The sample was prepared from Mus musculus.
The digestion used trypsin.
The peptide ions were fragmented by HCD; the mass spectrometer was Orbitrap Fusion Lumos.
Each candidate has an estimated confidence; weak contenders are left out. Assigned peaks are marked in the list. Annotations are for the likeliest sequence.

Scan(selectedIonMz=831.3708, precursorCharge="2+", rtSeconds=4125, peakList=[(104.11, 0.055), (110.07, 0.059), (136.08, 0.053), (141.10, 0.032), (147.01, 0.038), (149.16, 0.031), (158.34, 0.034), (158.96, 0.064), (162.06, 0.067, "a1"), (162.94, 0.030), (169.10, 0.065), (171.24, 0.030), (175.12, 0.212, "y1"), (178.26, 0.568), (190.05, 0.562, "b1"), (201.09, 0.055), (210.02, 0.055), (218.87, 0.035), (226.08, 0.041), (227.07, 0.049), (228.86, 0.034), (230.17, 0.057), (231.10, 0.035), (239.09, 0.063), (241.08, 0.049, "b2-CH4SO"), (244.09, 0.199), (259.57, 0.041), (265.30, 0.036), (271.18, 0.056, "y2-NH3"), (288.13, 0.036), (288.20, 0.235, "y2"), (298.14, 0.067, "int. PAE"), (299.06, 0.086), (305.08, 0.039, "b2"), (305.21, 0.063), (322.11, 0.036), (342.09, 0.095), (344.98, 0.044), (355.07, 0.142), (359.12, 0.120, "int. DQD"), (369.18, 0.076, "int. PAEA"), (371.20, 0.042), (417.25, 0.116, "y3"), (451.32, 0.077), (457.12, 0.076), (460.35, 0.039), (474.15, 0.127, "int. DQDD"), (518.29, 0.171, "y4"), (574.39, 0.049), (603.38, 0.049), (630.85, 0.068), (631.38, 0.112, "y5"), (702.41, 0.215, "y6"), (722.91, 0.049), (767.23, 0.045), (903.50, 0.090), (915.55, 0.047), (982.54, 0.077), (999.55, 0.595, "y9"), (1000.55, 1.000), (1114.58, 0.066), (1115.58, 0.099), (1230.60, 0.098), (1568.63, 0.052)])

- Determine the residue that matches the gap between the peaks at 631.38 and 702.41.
  Difference 71.03, in line with alanine (A) (residue mass 71.04).

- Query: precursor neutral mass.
  Result 1660.727 Da; calc: (m/z − 1.00728) × 2.

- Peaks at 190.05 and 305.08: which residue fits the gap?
  Measured gap 115.03 versus residue mass 115.03: a match to aspartate (D).

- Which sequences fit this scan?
  [+42.0106]-M[+15.9949]DQDDPAEALTELR
Probability: 99%
Other possibilities: -